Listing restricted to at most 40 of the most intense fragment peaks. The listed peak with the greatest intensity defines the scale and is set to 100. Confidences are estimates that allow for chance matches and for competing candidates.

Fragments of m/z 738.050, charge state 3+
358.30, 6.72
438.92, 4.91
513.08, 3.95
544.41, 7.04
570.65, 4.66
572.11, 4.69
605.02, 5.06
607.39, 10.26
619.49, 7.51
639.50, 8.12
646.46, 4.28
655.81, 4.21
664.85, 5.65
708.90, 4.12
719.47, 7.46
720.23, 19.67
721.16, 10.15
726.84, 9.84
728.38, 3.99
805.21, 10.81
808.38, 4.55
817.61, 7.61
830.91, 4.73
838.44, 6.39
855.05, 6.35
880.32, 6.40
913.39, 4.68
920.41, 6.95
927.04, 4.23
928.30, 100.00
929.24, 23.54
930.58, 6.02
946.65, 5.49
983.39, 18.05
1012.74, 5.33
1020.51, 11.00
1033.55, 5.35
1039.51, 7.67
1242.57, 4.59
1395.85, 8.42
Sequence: ATGQPPSKEGLEAEGGGLRETK
Est. probability: 0.90
Alternative assignments: none
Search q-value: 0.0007
Protein match: RNA exonuclease 1 homolog (REXO1, Q8N1G1)
Protein's organism: Homo sapiens
Neutral mass: 2211.128 Da
Residues the ladder does not order: A1-T2, G3-Q4, P5-S7, K8-A13, L18-T21
Fragment annotation:
m/z 358.30: b4
m/z 639.50: b7
m/z 646.46: y5
m/z 726.84: b15++
m/z 817.61: y8
m/z 928.30: y18++
m/z 946.65: y9
m/z 983.39: b20++ or y19-H2O++
m/z 1020.51: y20++
m/z 1033.55: b21++
m/z 1395.85: b14

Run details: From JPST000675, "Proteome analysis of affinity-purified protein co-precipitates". The sample analysed here came from Homo sapiens. Experimental condition: strain: HEK293T; material: nucleosome/chromatin fraction; extract: affinity purification. Digest: trypsin. MS2 resolution: low (0.5 m/z tolerance).